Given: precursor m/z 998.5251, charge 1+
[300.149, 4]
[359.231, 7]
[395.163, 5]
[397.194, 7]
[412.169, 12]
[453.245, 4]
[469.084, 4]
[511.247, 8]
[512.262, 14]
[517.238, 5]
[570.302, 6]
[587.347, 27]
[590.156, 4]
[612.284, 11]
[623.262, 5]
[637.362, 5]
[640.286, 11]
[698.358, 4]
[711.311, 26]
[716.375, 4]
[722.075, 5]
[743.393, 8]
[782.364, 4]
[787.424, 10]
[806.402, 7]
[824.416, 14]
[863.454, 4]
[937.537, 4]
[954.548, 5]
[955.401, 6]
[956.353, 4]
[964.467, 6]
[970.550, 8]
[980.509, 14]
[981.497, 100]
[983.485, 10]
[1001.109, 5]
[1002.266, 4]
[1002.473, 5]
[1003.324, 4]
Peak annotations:
ion	m/z
y_3	359.23
y_5	587.35
y_6	716.38
y_7	787.42
b_4	412.17
b_5	511.25
b_6	640.29
b_7	711.31
b_8	824.42
y_5-NH3	570.30
y_6-H2O	698.36
b_4-NH3	395.16
b_6-NH3	623.26
b_8-H2O	806.40
a_6	612.28
prec-H2O	980.51
prec-NH3	981.50
int(AEV)	300.15
Possible peptides:
1. NPAEVEALR, probability 99%
Mods: none; Calculated mass: 997.5193 Da; Share of listed intensity explained: 68%; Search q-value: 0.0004; Protein: Retinoic acid receptor RXR-alpha (RXRA, P19793); Taxon: Homo sapiens; Neutral mass: 997.518 Da; Order not fixed by the main ion series: N1-P2

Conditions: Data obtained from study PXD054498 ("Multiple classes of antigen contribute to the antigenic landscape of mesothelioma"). The sample material stems from Homo sapiens. Sample conditions: material: pleural effusion cells; clinical group: epithelioid malignant pleural mesothelioma; extract: HLA class I peptides (W6/32 immunoprecipitation). The experiment did not involve protease digestion of the sample. Run on Bruker Daltonics timsTOF series.